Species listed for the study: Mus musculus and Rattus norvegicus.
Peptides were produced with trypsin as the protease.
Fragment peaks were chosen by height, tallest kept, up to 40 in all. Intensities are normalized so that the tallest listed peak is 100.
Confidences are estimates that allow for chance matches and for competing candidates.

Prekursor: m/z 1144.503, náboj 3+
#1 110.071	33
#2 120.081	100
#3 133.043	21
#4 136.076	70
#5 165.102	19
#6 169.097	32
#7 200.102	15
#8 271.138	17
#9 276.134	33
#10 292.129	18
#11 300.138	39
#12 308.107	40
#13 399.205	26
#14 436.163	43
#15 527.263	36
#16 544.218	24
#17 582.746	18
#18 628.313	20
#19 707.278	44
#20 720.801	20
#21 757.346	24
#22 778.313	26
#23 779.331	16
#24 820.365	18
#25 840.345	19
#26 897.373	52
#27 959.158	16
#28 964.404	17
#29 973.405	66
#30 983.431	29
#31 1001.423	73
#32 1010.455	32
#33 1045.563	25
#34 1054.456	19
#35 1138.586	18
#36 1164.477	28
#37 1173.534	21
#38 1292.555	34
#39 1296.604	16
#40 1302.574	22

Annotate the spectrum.
- imm H, 110.071
- imm F, 120.081
- imm C(cam), 133.043
- imm Y, 136.076
- b2, 169.097
- QA internal, 200.102
- QAA internal, 271.138
- QF internal, 276.134
- YQ internal, 292.129
- b3, 300.138
- FC(cam) internal, 308.107
- b4, 399.205
- QFC(cam) internal, 436.163
- b5, 527.263
- b6, 628.313
- b7, 757.346
- y7, 840.345
- y8, 897.373
- b9, 1001.423
- y9, 1010.455
- b10, 1164.477
- y10, 1173.534
- b11, 1292.555
- y11, 1302.574

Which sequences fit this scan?
PAMVQTEDEYQFC(cam)FQAALEYLGSFDHYAT (prob. 0.99)

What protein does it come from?
Receptor-type tyrosine-protein phosphatase S (Ptprs, B0V2N1, Mus musculus), residues 1879 to 1907; the same sequence is also encoded elsewhere (other genes: 1).